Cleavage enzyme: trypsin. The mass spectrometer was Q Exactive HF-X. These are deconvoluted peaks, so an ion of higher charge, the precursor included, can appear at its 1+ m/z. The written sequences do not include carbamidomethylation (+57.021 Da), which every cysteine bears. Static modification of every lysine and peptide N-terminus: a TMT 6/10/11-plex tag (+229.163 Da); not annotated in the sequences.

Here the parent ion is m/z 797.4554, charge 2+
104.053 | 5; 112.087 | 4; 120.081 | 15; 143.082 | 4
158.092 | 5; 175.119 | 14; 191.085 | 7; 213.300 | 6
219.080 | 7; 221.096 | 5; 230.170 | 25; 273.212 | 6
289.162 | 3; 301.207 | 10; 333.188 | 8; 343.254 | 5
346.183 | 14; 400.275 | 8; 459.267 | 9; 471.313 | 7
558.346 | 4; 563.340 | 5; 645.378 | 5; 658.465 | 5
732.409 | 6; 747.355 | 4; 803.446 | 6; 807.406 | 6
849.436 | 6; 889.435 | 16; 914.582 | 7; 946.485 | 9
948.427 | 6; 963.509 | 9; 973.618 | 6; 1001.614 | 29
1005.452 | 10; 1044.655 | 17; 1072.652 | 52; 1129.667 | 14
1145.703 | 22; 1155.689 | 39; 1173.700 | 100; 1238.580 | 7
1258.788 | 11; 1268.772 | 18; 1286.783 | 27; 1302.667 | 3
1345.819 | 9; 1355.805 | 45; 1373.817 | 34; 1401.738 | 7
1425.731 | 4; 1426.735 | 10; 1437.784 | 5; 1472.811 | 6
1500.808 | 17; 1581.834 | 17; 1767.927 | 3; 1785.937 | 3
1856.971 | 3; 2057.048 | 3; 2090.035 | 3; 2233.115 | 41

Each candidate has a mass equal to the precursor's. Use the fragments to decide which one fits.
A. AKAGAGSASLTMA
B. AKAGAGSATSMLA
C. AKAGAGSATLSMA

Answer: C

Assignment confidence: confident, 99%
Peak annotations: 104.053 = immonium M | 191.085 = int(SM-CO) | 219.080 = int(SM) | 221.096 = y2 | 230.170 = whole tag | 273.212 = a1 | 301.207 = b1 | 658.465 = b2 | 914.582 = b6 | 973.618 = a7 | 1001.614 = b7 | 1044.655 = a8 | 1072.652 = b8 | 1145.703 = a9 | 1155.689 = b9-H2O | 1173.700 = b9 | 1258.788 = a10 | 1268.772 = b10-H2O | 1286.783 = b10 | 1345.819 = a11 | 1355.805 = b11-H2O | 1373.817 = b11